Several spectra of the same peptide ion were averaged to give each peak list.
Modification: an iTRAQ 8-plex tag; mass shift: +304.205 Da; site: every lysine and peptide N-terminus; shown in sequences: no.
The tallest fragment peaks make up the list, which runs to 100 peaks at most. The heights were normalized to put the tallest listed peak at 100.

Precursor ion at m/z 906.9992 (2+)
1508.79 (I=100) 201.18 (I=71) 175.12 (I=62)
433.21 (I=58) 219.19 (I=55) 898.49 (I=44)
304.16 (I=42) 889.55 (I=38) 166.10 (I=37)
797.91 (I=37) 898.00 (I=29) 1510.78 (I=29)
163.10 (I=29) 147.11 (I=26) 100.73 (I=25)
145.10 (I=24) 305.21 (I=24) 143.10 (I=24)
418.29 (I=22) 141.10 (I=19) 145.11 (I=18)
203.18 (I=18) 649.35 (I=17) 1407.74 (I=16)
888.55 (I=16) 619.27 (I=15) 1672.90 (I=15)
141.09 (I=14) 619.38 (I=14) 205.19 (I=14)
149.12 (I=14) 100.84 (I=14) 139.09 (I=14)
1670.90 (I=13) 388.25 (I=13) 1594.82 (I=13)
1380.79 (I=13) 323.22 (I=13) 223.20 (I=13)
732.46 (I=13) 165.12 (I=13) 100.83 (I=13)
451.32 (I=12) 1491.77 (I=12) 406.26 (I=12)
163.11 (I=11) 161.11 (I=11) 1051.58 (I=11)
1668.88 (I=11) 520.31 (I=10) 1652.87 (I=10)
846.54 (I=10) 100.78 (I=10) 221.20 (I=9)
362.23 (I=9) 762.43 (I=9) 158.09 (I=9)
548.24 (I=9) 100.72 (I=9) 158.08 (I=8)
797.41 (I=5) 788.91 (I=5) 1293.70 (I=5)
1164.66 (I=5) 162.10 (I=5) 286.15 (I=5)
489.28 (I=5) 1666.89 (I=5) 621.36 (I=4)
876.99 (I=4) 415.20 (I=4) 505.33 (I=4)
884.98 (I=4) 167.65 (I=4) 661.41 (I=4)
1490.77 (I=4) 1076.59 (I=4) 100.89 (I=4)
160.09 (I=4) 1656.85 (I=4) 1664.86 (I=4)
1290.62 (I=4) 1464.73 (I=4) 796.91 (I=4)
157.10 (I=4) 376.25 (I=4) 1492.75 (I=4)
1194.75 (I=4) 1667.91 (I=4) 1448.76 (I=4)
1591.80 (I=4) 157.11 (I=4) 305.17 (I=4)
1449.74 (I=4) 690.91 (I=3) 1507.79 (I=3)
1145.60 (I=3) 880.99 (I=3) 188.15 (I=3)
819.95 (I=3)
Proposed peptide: TNELKADEER
Estimated confidence: 99%
Elemental formula: C62[13C]14H129N21[15N]2O27 | Protein match: Trigger factor (tig, P0A850) | Location: 357-366 | Protein's organism: Escherichia coli | Order not fixed by the main ion series: none
Fragment ions:
* 175.12 = y1+
* 304.16 = y2+
* 433.21 = y3+
* 548.24 = y4+
* 619.27 = y5+
* 1051.58 = y6+
* 1164.66 = y7+
* 1293.70 = y8+
* 1407.74 = y9+
* 406.26 = b1+
* 520.31 = b2+
* 649.35 = b3+
* 762.43 = b4+
* 1194.75 = b5+
* 1380.79 = b7+
* 690.91 = b7++
* 819.95 = b9++
* 157.11 = y1-H2O+
* 158.09 = y1-NH3+
* 286.15 = y2-H2O+
* 415.20 = y3-H2O+
* 621.36 = a3+
* 898.00 = precursor-H2O++
* 898.49 = precursor-NH3++
* 619.38 = int KAD
* 732.46 = int LKAD
* 305.21 = whole tag
* 305.17 = y2+ 13C

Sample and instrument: Sample: Escherichia coli. For these spectra the fragmentation method was HCD.